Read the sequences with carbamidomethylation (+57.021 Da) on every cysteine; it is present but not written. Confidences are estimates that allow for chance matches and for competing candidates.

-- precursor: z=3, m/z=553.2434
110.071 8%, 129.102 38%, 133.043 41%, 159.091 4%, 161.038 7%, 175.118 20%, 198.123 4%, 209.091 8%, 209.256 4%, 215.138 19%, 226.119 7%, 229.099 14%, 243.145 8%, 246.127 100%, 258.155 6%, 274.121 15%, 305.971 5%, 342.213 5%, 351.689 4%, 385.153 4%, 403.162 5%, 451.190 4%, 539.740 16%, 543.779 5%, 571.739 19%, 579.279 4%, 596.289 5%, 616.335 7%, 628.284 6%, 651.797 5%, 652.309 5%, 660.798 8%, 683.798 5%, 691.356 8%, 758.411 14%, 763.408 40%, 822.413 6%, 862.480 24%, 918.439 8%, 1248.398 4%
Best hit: CIELCCGSVKEM(ox)R (very strong)
PTMs: oxidation on M12
Molecular formula: C64H112N20O23S4
Monoisotopic mass: 1656.7092 Da
Precursor error: -0.5 ppm
Matched intensity: 52%
Backbone bonds with an ion: 6 of 12
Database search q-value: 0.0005
Protein: Sodium/potassium-transporting ATPase subunit alpha-1 (ATP1A1, P05023)
Organism: Homo sapiens
Stretches of unproven order: C1-I2, G7-K10, E11-M12
Identified fragments:
175.118  y1
451.190  y3
822.413  y7
571.739  y9^2+
628.284  y10^2+
274.121  b2
403.162  b3
258.155  y2-64
758.411  y7-64
918.439  y8-64
539.740  y9-64^2+
683.798  y11-18^2+
385.153  b3-18
133.043  a1
246.127  a2
Probably co-isolated: NKVFQEALR, 2+, precursor 552.81. Ions: b2 243.145, b3 342.213, y5 616.335, y6 763.408, y7 862.480

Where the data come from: The sample was sourced from Homo sapiens. Conditions of this sample: run type: fraction series; material: kidney cortex biopsy, pooled; fraction: gel slice 08. Proteins were proteolysed with trypsin. The instrument in this experiment was Q Exactive HF.